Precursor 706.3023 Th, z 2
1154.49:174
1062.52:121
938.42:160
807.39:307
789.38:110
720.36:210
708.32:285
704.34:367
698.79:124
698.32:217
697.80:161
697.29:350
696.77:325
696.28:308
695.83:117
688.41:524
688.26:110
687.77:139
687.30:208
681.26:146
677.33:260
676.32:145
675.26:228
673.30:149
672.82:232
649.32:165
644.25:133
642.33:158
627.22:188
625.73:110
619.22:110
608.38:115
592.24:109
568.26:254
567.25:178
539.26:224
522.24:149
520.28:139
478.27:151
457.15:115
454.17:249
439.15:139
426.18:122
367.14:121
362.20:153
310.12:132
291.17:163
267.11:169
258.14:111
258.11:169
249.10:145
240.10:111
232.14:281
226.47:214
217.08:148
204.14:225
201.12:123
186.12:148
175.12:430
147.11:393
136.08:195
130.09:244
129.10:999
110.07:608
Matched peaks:
129.10: y1-H2O
147.11: y1
697.29: p-H2O++
807.39: y9
130.09: y1-NH3
204.14: y2
720.36: y8
1154.49: y12
258.11: b2
649.32: y7
291.17: y3
697.80: p-NH3++
938.42: y10
362.20: y4
186.12: y2-H2O
520.28: y6
457.15: b4-NH3
240.10: b2-H2O
789.38: y9-H2O
Rank 1: QESEMSAEGTASGK - 99%
Modifications: none
Monoisotopic mass: 1410.5933 Da
Mass error: -2.3 ppm
Share of listed intensity explained: 33%
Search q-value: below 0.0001
Observed mass: 1410.590 Da
Order not shown by the fragments: Q1-E2, S3-E4, G9-T10

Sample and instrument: Digestion enzyme: trypsin. Fragmented by HCD.